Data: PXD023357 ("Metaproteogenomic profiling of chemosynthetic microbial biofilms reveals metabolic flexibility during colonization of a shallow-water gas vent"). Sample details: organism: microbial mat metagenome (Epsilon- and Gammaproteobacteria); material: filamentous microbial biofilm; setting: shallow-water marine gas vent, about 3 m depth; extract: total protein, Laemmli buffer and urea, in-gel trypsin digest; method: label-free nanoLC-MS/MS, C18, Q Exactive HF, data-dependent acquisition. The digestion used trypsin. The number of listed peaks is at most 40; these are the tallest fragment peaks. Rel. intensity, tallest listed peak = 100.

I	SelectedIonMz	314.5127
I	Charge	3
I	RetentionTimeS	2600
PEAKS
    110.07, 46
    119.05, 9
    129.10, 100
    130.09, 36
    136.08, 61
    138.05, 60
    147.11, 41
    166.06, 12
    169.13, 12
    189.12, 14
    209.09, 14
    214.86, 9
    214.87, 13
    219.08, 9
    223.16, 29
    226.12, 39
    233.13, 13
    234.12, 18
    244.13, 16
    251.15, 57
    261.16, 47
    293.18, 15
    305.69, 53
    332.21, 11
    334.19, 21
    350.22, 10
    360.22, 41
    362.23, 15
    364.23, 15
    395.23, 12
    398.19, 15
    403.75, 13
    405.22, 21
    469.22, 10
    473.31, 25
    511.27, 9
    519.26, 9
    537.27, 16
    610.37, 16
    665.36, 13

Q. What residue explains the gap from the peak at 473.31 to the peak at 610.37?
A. The observed gap, 137.06, agrees with the residue mass of histidine (H), 137.06.

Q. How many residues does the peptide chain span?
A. A total of 8 residues.

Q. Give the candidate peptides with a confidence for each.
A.
#1 SMLHIVNK: 0.99

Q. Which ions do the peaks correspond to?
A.
* 129.10 = y1-H2O
* 305.69 = y5^2
* 261.16 = y2
* 110.07 = imm H
* 147.11 = y1
* 360.22 = y3
* 130.09 = y1-NH3
* 473.31 = y4
* 244.13 = y2-NH3
* 610.37 = y5
* 364.23 = int. LHI
* 362.23 = y6^2
* 350.22 = int. HIV
* 469.22 = b4
* 219.08 = b2

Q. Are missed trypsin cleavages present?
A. Zero.